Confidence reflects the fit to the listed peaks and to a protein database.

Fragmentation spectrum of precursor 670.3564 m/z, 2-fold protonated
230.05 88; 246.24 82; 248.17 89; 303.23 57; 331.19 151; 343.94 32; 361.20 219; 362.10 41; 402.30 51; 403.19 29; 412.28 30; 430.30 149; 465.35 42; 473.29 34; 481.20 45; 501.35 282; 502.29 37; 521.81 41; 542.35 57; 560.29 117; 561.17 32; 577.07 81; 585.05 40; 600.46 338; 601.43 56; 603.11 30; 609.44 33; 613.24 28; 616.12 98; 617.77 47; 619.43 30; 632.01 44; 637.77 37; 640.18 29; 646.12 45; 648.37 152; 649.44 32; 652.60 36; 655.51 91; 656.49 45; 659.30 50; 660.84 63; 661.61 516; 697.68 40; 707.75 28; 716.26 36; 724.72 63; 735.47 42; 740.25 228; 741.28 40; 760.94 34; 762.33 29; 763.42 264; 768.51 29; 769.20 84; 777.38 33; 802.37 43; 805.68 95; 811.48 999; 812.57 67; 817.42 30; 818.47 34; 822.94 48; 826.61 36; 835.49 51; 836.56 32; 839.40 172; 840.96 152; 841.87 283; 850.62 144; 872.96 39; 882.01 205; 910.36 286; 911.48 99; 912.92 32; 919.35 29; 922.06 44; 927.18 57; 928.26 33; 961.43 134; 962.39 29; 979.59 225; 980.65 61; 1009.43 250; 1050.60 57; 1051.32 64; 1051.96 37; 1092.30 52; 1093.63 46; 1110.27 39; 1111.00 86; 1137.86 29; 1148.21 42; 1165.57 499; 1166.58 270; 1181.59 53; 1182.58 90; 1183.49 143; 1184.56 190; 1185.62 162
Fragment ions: 303.23 a1, 331.19 b1, 361.20 y3, 362.10 y3 13C, 402.30 a2, 412.28 b2-H2O, 430.30 b2, 501.35 b3, 502.29 b3 13C, 560.29 y5-NH3, 561.17 y5-NH3 13C, 600.46 b4, 601.43 b4 13C, 661.61 p-H2O^2, 735.47 a5, 740.25 y6, 741.28 y6 13C, 763.42 b5, 839.40 y7, 850.62 b6, 910.36 y8, 911.48 y8 13C, 961.43 b7-H2O, 962.39 b7-H2O 13C, 979.59 b7, 980.65 b7 13C, 1009.43 y9, 1050.60 b8, 1165.57 b9, 1166.58 b9 13C
Shortlist: {"(+229.16)-TVAVYSEADR": "99%"}
Mods: a TMT 6/10/11-plex tag on the N-terminus; Elemental formula: C55[13C]4H95N14[15N]O20; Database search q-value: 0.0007; Source protein: Methylcrotonoyl-CoA carboxylase subunit alpha, mitochondrial (MCCC1, Q96RQ3); Organism: Homo sapiens; Precursor neutral mass: 1338.698 Da; Specificity: one end was not made by the enzyme

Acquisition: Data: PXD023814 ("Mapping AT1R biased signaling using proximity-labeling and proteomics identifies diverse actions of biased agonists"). Sample from Homo sapiens. Sample details: material: cells (streptavidin-enriched proximity-labeled proteins); genotype: doxycycline-inducible AT1R-APEX overexpression; extract: biotin-streptavidin enrichment; method: TMT multiplexed labeling, Orbitrap. The sample was digested using trypsin. Tandem mass spectra were obtained by CID. Expect fragment mass errors of up to 0.5 m/z.